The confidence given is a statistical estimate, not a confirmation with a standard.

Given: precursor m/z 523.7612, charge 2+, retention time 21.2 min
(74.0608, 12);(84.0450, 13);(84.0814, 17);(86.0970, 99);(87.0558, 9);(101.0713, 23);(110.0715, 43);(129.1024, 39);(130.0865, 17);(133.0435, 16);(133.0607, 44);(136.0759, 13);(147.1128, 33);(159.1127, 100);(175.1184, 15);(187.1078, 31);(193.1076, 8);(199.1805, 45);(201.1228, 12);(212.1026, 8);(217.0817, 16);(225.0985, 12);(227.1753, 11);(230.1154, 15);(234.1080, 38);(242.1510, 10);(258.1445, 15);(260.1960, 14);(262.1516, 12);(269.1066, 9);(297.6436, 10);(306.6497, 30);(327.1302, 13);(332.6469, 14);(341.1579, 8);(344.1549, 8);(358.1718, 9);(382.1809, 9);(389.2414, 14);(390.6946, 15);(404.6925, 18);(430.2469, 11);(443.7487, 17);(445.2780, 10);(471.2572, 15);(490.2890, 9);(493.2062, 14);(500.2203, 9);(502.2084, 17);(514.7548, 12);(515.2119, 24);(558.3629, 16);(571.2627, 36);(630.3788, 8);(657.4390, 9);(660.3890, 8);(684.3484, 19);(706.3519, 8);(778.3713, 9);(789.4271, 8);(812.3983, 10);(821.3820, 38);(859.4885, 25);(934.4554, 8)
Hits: {"C[+57.0215]PEAVTELK": "high, 99%"}
Calculated monoisotopic mass: 1045.5114 Da; Cleavages seen: 7 of 8; Species: Psylliodes chrysocephalus
Peak annotations: 74.0608 (immonium T), 84.0450 (immonium E-18), 84.0814 (immonium K-17), 86.0970 (immonium L/I), 129.1024 (y1-18), 130.0865 (y1-17), 133.0435 (a1), 147.1128 (y1), 260.1960 (y2), 389.2414 (y3), 443.7487 (y8^2), 490.2890 (y4), 514.7548 (precursor-18^2), 660.3890 (y6), 789.4271 (y7)

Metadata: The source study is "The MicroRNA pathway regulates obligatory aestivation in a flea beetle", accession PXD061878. Organism: Psylliodes chrysocephalus. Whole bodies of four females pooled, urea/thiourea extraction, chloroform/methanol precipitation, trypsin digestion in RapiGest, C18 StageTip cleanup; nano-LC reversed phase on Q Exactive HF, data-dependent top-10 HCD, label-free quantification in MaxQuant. The sample was digested using trypsin. Acquired with HCD fragmentation.